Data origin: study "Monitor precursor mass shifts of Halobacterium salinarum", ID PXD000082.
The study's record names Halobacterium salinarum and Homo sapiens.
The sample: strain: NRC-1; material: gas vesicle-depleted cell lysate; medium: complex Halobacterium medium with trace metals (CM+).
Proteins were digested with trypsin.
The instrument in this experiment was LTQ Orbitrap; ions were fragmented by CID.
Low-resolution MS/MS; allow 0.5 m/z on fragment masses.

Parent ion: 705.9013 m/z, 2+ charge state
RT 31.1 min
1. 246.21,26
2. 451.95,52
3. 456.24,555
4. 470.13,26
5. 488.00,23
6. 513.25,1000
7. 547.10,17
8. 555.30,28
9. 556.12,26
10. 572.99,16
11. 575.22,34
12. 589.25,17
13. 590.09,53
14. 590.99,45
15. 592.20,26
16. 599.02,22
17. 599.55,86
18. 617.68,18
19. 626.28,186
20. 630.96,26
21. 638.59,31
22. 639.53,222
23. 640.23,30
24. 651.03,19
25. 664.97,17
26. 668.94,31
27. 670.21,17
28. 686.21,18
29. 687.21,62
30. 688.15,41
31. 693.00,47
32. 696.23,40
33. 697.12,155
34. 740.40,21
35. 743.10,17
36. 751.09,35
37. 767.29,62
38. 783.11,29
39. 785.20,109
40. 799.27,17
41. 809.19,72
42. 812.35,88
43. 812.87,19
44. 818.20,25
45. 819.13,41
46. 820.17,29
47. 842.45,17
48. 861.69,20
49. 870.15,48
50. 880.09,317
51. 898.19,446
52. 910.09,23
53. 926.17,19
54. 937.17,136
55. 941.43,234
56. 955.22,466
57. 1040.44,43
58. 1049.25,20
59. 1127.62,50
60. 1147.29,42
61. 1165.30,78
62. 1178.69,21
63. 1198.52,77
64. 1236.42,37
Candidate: IVASVEDAIGPIAR, high
Modified residues: none
Elemental formula: C62H107N17O20
Bonds covered: 10 of 13
From protein: Acetate--CoA ligase (acs2, Q9HQU8)
Fragment ions:
246.21 y2
456.24 y4
470.13 b5
513.25 y5
599.55 y12 2+ or b6
626.28 y6
696.23 b7-H2O
767.29 b8-H2O
785.20 b8
812.35 y8
898.19 b9
937.17 b10-H2O
941.43 y9
955.22 b10
1040.44 y10
1127.62 y11
1198.52 y12
1236.42 b13